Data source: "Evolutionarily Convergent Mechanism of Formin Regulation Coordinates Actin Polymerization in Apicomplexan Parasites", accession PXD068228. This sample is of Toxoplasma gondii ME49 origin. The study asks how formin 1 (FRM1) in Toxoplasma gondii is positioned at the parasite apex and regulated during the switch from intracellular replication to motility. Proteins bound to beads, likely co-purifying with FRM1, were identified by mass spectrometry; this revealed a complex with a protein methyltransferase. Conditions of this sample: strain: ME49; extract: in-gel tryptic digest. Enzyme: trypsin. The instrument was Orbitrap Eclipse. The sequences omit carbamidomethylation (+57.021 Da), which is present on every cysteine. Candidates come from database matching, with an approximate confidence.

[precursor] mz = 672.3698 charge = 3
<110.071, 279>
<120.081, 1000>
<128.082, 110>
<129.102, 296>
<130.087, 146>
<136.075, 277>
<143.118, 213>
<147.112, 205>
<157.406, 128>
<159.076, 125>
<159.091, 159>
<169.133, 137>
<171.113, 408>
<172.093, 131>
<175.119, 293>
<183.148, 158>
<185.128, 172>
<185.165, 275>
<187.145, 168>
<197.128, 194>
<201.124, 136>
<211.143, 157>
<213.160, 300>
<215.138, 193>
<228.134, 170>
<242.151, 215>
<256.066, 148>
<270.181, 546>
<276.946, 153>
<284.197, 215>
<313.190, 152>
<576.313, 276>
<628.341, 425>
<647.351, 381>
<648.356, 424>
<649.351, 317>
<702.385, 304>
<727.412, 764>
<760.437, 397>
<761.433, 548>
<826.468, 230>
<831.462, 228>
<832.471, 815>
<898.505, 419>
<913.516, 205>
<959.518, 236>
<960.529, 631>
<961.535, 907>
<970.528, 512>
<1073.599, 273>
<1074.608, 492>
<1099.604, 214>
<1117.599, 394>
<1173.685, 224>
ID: LPLNYTPVFGSVVSAHSVK
Confidence: confident, 99%
Modified residues: none | Chemical formula: C94H147N23O26 | Backbone bonds with an ion: 9 of 18 | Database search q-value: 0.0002 | From protein: Uncharacterized protein (TGME49_233430, S8EZ76) | Residues the ladder does not order: L1-P2, L3-T6, P7-V8, S14-V18
Assignments:
  147.11 y1 +K
  628.34 y6
  727.41 y7 +V
  826.47 y8 +V
  913.52 y9 +S
  970.53 y10 +G
  1117.60 y11 +F
  211.14 b2 +LP
  702.39 b6
  898.51 b8 +PV
  129.10 y1-H2O
  130.09 y1-NH3
  1099.60 y11-H2O
  648.36 y13-H2O²⁺
  183.15 a2
  110.07 immonium H
  120.08 immonium F
  136.08 immonium Y